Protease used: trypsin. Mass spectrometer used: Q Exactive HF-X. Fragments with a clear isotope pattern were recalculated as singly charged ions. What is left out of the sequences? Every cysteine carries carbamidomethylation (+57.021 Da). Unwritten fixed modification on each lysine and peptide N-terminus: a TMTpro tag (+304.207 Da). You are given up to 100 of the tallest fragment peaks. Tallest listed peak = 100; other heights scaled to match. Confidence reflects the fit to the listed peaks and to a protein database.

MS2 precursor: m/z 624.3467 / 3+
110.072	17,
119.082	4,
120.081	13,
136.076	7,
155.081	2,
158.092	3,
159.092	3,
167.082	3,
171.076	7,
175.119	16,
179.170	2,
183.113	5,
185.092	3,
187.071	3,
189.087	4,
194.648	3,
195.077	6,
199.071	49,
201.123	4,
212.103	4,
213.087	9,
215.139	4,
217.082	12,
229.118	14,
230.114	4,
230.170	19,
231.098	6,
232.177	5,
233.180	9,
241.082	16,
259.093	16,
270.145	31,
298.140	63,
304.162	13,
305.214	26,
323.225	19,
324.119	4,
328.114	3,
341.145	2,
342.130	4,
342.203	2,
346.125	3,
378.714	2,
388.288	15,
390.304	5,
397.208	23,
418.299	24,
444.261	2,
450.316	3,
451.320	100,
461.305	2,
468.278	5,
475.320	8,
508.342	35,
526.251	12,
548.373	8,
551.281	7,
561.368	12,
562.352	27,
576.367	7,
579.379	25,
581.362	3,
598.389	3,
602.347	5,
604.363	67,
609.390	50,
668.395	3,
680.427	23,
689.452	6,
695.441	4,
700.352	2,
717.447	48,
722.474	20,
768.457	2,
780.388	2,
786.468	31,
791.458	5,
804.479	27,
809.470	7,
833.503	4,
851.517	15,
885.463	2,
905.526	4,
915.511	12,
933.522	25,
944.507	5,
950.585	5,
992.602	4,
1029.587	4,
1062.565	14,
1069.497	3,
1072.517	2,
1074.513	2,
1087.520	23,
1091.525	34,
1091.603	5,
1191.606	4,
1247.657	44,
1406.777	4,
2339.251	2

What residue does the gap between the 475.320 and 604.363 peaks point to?
For a gap of 129.043, the match is glutamate (E), with residue mass 129.043.

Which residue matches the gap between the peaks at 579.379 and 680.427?
The match is threonine (T): gap 101.048, residue mass 101.048.

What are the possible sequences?
IGELSEEETQK
Certainty: 0.99

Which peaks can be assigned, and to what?
451.320 -> y1, 604.363 -> b3, 717.447 -> b4, 786.468 -> b5-H2O, 562.352 -> y2-NH3, 804.479 -> b5, 305.214 -> whole tag, 579.379 -> y2, 933.522 -> b6, 418.299 -> b1, 680.427 -> y3, 1062.565 -> b7, 561.368 -> y2-H2O, 915.511 -> b6-H2O, 475.320 -> b2, 809.470 -> y4, 576.367 -> a3, 689.452 -> a4, 791.458 -> y4-H2O, 390.304 -> a1, 1191.606 -> b8, 905.526 -> a6, 346.125 -> int SEE, 328.114 -> int SEE-H2O

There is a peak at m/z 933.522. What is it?
At m/z 933.522: b6, corresponding to the first 6 residues (IGELSE), charge 1+.

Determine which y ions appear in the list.
y1, y2, y3 and y4.

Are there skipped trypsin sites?
Zero.